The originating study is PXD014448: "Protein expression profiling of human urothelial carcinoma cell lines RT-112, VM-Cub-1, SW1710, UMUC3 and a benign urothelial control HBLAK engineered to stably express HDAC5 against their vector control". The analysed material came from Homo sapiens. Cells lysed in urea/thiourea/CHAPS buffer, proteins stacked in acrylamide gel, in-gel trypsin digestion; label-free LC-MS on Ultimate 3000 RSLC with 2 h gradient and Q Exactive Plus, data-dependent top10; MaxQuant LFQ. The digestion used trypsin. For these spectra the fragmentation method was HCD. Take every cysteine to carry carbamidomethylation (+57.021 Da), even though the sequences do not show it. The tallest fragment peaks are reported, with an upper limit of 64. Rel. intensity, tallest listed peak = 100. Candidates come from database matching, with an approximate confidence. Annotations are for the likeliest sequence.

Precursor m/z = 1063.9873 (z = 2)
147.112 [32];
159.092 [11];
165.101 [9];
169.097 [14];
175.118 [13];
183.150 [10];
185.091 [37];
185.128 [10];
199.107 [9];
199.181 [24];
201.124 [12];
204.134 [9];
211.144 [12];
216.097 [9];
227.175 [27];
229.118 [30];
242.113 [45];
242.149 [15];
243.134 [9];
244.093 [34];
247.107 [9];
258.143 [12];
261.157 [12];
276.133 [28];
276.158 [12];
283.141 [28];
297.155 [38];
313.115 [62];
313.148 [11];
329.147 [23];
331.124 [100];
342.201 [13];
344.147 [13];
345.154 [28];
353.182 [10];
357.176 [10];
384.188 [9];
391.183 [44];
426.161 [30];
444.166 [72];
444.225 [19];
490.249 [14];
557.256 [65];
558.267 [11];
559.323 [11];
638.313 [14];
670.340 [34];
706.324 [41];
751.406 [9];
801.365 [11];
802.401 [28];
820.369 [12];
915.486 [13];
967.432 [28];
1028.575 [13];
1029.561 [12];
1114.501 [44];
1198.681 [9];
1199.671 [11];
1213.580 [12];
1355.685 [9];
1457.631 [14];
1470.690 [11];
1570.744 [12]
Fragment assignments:
y1	147.11
b2	185.09
LL-CO internal	199.18
DL-CO internal	201.12
AGS internal	216.10
LL internal	227.18
DL internal	229.12
b3	242.11
y2-H2O	258.14
y2	276.16
NSE-H2O internal	313.12
b4	329.15
NSE internal	331.12
DLL internal	342.20
DEV internal	344.15
y3	391.18
b5-H2O	426.16
b5	444.17
y4	490.25
b6	557.26
b7	670.34
y6	706.32
y7	820.37
y8	967.43
y9	1114.50
y10	1213.58
y12	1457.63
y13	1570.74
Proposed peptide: [+42.0106]-AAGSDLLDEVFFNSEVDEK (99%)
Calculated mass: 2125.9692 Da | Bond coverage: 15 of 18 | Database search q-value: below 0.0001 | From protein: Transcription initiation factor TFIID subunit 4 (TAF4, O00268) | Residues: 2-20 | Taxon: Homo sapiens | Stretches of unproven order: A1-A2, D8-E9, S14-E15